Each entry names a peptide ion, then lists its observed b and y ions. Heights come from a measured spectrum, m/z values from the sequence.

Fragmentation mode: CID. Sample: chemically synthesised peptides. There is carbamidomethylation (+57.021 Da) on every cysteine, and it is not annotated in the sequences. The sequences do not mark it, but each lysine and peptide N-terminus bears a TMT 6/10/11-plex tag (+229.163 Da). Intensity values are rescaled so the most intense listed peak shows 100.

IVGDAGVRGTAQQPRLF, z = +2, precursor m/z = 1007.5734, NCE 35
343.254; 4 [b1+]
442.323; 3 [b2+]
499.344; 2 [b3+]
532.324; 6 [y4+]
578.338; 2 [b10++]
587.328; 1 [y10++]
613.856; 2 [b11++]
614.371; 39 [b4+]
660.383; 2 [y5+]
665.373; 1 [y12++]
685.408; 2 [b5+]
700.891; 100 [y13++]
741.915; 4 [b13++]
742.430; 5 [b6+]
758.405; 3 [y14++]
788.441; 2 [y6+]
790.441; 1 [b14++]
836.450; 3 [y16++]
841.498; 7 [b7+]
859.478; 13 [y7+]
868.492; 19 [b15++]
925.034; 16 [b16++]
960.526; 3 [y8+]
997.599; 2 [b8+]
1017.548; 9 [y9+]
1173.649; 1 [y10+]
1226.705; 1 [b11+]
1354.764; 2 [b12+]
1400.776; 25 [y13+]
1482.823; 7 [b13+]

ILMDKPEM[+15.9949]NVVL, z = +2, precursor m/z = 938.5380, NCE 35
343.254; 8 [b1+]
456.338; 9 [b2+]
587.379; 10 [b3+]
643.383; 15 [b7++]
702.406; 84 [b4+]
716.901; 7 [b8++]
773.922; 29 [b9++]
817.412; 7 [y7+]
823.457; 85 [b10++]
872.991; 100 [b11++]
1059.664; 24 [b5+]
1156.716; 3 [b6+]
1174.670; 38 [y8+]
1285.759; 4 [b7+]
1289.697; 6 [y9+]
1420.738; 5 [y10+]
1533.822; 7 [y11+]

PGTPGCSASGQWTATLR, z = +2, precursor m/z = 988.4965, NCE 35
384.244; 10 [b2+]
389.251; 1 [y3+]
460.288; 3 [y4+]
485.292; 37 [b3+]
561.336; 4 [y5+]
639.366; 3 [b5+]
669.317; 1 [y12++]
746.354; 3 [y14++]
747.415; 8 [y6+]
796.878; 1 [y15++]
799.397; 8 [b6+]
875.473; 4 [y7+]
886.429; 8 [b7+]
932.495; 10 [y8+]
957.466; 31 [b8+]
1019.527; 7 [y9+]
1044.498; 7 [b9+]
1090.564; 7 [y10+]
1101.520; 3 [b10+]
1177.596; 12 [y11+]
1229.578; 17 [b11+]
1337.627; 5 [y12+]
1394.648; 5 [y13+]
1415.657; 6 [b12+]
1491.701; 100 [y14+]
1516.705; 6 [b13+]
1587.742; 4 [b14+]
1592.749; 5 [y15+]
1649.770; 6 [y16+]
1688.790; 3 [b15+]
1801.874; 9 [b16+]

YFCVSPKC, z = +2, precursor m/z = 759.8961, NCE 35
393.234; 36 [b1+]
536.306; 7 [y2+]
540.302; 25 [b2+]
563.783; 1 [y7++]
633.359; 72 [y3+]
670.875; 100 [b7++]
700.333; 47 [b3+]
720.391; 77 [y4+]
799.401; 41 [b4+]
819.460; 24 [y5+]
886.433; 53 [b5+]
979.490; 34 [y6+]
983.486; 1 [b6+]
1126.559; 49 [y7+]

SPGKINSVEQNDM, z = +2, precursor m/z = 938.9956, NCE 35
317.202; 4 [b1+]
414.255; 1 [b2+]
471.276; 2 [b3+]
507.187; 1 [y4+]
528.334; 4 [b6++]
571.850; 5 [b7++]
621.385; 5 [b8++]
685.906; 23 [b9++]
735.298; 1 [y6+]
749.935; 17 [b10++]
780.898; 6 [y12++]
806.957; 20 [b11++]
828.534; 7 [b4+]
864.470; 100 [b12++]
1055.661; 4 [b6+]
1142.693; 2 [b7+]
1241.762; 6 [b8+]
1370.804; 4 [b9+]
1498.863; 1 [b10+]
1560.789; 7 [y12+]